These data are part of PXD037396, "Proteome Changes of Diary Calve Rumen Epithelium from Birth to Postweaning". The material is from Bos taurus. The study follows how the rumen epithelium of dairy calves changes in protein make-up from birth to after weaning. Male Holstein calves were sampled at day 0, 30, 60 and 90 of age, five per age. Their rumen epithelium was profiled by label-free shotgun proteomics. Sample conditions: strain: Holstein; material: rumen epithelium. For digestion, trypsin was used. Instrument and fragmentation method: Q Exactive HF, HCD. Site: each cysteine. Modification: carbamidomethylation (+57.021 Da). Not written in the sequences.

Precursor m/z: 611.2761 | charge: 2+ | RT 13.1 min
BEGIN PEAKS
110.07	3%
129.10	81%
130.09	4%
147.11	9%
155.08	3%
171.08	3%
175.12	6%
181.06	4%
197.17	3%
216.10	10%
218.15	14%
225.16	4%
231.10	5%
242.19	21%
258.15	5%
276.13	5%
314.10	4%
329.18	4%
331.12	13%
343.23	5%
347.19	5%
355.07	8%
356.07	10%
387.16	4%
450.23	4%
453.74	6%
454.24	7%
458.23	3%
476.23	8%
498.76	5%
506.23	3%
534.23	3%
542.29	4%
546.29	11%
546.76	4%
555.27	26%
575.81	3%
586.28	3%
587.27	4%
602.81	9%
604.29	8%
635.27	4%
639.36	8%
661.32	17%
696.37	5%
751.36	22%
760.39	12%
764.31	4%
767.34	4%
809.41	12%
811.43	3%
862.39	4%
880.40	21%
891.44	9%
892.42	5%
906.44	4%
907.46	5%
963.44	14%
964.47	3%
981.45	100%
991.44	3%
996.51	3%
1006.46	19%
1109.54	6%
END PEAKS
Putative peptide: SQDMVDTAAQR, probability 0.99
Elemental formula: C47H80N16O20S; Theoretical neutral mass: 1220.5456 Da; Precursor mass error: -6.5 ppm; Matched intensity: 14%; Bonds covered: 5 of 10; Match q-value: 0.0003; From protein: Collagen alpha-1(VII) chain (COL7A1, A0AAA9TK71); Protein positions: 152-162
Annotation: y1 at 175.12, b2 at 216.10, b3-NH3 at 314.10, b3 at 331.12, y6 at 661.32, y7 at 760.39, y8 at 891.44, y9 at 1006.46